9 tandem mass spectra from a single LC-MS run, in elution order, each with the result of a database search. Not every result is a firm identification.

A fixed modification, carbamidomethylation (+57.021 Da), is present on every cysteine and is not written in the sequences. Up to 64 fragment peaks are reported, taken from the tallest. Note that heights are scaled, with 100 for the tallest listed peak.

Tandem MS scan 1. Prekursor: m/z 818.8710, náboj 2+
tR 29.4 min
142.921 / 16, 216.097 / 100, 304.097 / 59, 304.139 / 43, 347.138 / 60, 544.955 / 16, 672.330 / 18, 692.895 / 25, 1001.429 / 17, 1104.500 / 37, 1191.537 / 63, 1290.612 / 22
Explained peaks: 1104.500 [y10+] | 1191.537 [y11+] | 1290.612 [y12+] | 216.097 [b2+] | 347.138 [b3+]
Interpretation: SQMVSPVTEDATEDK (confidence 90%)
Modifications: none
Precursor error: -1.4 ppm
Backbone bonds with an ion: 4 of 14
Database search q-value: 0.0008
Species: Bos taurus

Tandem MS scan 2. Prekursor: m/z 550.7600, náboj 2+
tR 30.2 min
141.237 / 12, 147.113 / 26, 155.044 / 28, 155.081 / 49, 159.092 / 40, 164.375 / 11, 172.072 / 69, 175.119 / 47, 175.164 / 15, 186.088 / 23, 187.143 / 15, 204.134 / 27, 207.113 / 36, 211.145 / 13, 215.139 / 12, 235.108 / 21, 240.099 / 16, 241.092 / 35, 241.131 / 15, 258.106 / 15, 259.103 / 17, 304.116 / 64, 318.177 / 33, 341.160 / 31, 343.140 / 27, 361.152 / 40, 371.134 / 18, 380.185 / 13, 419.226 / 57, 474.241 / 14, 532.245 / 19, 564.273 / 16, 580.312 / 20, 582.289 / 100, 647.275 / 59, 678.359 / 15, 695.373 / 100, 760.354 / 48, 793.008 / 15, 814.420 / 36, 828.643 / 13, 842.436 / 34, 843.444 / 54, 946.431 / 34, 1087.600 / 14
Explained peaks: 175.119 [y1+] | 532.245 [y4+] | 647.275 [y5+] | 760.354 [y6+] | 946.431 [y7+] | 155.081 [b2+] | 341.160 [b3+] | 159.092 [imm W]
Interpretation: GPWLDQNDR (confidence 99%)
Modifications: none
Precursor error: +0.7 ppm
Backbone bonds with an ion: 5 of 8
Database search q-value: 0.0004
Species: Bos taurus

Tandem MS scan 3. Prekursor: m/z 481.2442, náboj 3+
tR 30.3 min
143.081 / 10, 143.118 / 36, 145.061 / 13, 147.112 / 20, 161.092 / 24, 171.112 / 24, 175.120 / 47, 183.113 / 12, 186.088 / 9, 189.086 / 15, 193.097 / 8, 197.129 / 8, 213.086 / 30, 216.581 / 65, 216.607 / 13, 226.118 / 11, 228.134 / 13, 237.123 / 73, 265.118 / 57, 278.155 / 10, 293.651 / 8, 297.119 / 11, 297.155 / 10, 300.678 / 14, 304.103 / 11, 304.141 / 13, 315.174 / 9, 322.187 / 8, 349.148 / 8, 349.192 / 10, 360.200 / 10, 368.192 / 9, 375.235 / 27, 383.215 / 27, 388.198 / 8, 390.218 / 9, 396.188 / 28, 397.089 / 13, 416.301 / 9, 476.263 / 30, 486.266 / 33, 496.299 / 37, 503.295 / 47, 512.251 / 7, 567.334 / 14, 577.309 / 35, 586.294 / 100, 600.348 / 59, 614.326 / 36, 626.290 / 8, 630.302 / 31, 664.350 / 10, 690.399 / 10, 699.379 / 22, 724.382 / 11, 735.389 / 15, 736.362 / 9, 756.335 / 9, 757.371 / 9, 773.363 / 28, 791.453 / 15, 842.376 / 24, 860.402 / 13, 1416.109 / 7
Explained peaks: 175.120 [y1+] | 375.235 [y3+] | 503.295 [y4+] | 600.348 [y5+] | 300.678 [y5++] | 315.174 [b3+] | 630.302 [b5+] | 842.376 [b7+] | 486.266 [y4-NH3+]
Interpretation: TGRWEPDPQLSR (confidence 99%)
Modifications: none
Precursor error: -0.1 ppm
Backbone bonds with an ion: 6 of 11
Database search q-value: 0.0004
Species: Bos taurus

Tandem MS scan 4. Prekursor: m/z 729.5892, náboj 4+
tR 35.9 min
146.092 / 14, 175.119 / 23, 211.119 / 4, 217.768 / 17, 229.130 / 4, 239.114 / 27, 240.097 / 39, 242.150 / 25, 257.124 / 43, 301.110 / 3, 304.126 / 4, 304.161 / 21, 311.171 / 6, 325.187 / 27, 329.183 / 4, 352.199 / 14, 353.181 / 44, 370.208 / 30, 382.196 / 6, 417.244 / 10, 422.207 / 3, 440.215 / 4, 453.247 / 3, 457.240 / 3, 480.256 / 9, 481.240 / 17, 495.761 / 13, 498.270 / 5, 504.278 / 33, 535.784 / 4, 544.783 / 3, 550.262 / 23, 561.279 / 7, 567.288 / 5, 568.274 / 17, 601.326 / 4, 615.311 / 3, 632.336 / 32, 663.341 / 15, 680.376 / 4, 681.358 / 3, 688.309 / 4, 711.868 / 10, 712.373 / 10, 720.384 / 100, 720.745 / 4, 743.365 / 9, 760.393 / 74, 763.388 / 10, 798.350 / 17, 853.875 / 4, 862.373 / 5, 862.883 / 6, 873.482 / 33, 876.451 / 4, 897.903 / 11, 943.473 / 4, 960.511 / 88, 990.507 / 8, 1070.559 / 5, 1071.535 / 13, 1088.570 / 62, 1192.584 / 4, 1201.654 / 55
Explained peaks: 175.119 [y1+] | 229.130 [y6+++] | 943.473 [y8+] | 688.309 [y12++] | 798.350 [y14++] | 862.373 [y15++] | 897.903 [y16++] | 763.388 [b7+] | 382.196 [b7++] | 990.507 [b9+] | 495.761 [b9++] | 561.279 [b10++] | 1192.584 [b11+] | 853.875 [y15-NH3++]
Interpretation: RHGLSPDLNMAQGYSEESEEERGPAR (confidence 90%)
Modifications: none
Precursor error: +0.4 ppm
Backbone bonds with an ion: 9 of 25
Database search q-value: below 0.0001
Species: Bos taurus
Probably mixed in: QQIQSIQQSIER, 2+, precursor 729.39. Ions: 257.124 [b2+] | 304.161 [y2+] | 370.208 [b3+] | 417.244 [y3+] | 498.270 [b4+] | 504.278 [y4+] | 632.336 [y5+] | 760.393 [y6+] | 873.482 [y7+] | 960.511 [y8+] | 1088.570 [y9+] | 1201.654 [y10+]

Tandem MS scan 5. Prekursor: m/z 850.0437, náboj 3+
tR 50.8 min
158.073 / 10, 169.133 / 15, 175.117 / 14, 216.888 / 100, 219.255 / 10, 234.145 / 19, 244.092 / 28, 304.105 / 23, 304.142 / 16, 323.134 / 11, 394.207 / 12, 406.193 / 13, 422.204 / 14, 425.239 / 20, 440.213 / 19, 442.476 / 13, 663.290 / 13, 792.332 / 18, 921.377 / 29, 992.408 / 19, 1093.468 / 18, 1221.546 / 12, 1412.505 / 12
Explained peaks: 234.145 [y2+] | 406.193 [y4+] | 663.290 [y6+] | 792.332 [y7+] | 921.377 [y8+] | 992.408 [y9+] | 1093.468 [y10+] | 1221.546 [y11+] | 244.092 [b2+] | 440.213 [b4+] | 323.134 [b3-H2O+] | 422.204 [b4-H2O+] | 425.239 [int(PVLD)]
Interpretation: ENPVLDVESNTEQTAEEEQGDSK (confidence 90%)
Modifications: none
Precursor error: -0.1 ppm
Backbone bonds with an ion: 10 of 22
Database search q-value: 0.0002
Species: Bos taurus

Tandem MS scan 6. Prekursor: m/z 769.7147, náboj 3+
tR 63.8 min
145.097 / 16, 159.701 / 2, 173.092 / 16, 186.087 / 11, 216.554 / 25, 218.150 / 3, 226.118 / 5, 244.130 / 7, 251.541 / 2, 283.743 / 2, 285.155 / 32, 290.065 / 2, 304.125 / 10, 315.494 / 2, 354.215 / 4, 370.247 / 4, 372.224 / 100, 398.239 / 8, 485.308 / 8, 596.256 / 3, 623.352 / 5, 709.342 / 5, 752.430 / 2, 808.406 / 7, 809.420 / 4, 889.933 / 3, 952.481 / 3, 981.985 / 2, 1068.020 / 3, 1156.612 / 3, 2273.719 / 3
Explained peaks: 218.150 [y2+] | 596.256 [y5+] | 709.342 [y6+] | 808.406 [y7+] | 889.933 [y15++] | 981.985 [y17++] | 1068.020 [y19++] | 173.092 [b2+] | 244.130 [b3+] | 226.118 [b3-H2O+] | 145.097 [a2+]
Interpretation: TAATALQEEREDAIVLCSMAK (confidence 90%)
Modifications: only the fixed ones
Precursor error: -1.0 ppm
Backbone bonds with an ion: 8 of 20
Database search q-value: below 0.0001
Species: Bos taurus

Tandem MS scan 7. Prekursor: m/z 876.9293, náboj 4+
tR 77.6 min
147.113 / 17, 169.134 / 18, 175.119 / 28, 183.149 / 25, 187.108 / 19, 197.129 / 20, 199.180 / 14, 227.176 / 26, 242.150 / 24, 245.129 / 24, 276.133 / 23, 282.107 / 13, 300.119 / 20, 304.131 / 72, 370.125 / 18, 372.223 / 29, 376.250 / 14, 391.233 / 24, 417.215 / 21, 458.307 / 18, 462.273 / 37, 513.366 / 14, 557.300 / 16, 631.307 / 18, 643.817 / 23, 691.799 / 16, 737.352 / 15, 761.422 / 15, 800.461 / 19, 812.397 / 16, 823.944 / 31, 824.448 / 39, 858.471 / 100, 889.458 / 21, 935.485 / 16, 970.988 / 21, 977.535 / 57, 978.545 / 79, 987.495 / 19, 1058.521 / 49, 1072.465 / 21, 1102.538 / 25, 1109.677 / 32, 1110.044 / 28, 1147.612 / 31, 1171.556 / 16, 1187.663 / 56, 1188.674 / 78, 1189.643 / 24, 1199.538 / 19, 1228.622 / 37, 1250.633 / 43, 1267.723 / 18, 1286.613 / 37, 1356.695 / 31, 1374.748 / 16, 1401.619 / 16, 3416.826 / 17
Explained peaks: 147.113 [y1+] | 391.233 [y3+] | 462.273 [y4+] | 761.422 [y7+] | 858.471 [y8+] | 987.495 [y9+] | 1102.538 [y10+] | 1286.613 [y12+] | 643.817 [y12++] | 1147.612 [b10+] | 889.458 [b15++] | 970.988 [b16++] | 1110.044 [b18++] | 1171.556 [y11-H2O+] | 282.107 [int(DPS-H2O)] | 300.119 [int(DPS)] | 631.307 [int(PYLEQ)]
Interpretation: RIEVEQALAHPYLEQYYDPSDEPVAEAPFK (confidence 90%)
Modifications: none
Precursor error: -0.1 ppm
Backbone bonds with an ion: 11 of 29
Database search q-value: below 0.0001
Species: Bos taurus

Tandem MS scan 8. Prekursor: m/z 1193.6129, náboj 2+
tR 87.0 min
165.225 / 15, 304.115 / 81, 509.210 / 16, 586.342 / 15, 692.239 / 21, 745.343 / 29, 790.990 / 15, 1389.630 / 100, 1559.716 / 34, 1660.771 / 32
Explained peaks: 745.343 [y7+] | 1389.630 [y13+] | 1559.716 [y15+] | 1660.771 [y16+]
Interpretation: VLGELTITGLPSTMEVPEGDTAR (confidence 60%) / anything else (confidence 40%)

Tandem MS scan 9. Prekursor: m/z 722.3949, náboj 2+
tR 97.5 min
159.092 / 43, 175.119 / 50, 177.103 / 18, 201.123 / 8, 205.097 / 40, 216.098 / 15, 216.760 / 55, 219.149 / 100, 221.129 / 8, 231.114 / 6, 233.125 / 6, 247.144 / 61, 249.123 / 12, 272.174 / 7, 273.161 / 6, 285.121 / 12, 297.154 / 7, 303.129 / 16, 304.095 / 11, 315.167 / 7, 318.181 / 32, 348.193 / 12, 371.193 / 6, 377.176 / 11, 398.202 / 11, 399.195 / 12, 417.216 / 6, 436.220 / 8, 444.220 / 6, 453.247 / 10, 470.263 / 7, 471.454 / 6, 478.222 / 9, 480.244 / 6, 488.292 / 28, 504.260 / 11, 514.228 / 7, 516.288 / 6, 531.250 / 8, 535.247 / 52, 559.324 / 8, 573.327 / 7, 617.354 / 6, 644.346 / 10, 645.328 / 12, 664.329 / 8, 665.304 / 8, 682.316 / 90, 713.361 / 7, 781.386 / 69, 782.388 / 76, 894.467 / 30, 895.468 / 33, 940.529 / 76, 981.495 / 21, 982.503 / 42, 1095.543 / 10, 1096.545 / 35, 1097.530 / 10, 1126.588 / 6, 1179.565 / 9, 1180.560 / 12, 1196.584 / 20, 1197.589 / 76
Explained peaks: 488.292 [y4+] | 559.324 [y5+] | 940.529 [y9+] | 205.097 [b2+] | 318.181 [b3+] | 504.260 [b4+] | 177.103 [a2+] | 159.092 [imm W]
Interpretation: GFLWPGLNAPLMK (confidence 90%)
Modifications: none
Precursor error: +0.6 ppm
Backbone bonds with an ion: 5 of 12
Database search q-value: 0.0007
Species: Bos taurus
Probably mixed in: VFTNSLVFGTSDR, 2+, precursor 721.87. Ions: 175.119 [y1+] | 247.144 [b2+] | 348.193 [b3+] | 377.176 [y3+] | 478.222 [y4+] | 535.247 [y5+] | 682.316 [y6+] | 781.386 [y7+] | 894.467 [y8+] | 981.495 [y9+] | 1095.543 [y10+] | 1196.584 [y11+]

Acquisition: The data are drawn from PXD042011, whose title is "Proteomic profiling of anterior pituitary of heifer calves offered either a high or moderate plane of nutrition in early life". Sample origin: Bos taurus. Recorded for this sample: material: anterior pituitary; time: 21 weeks of age. Proteins were cut into peptides with trypsin. Measured on Q Exactive HF (HCD).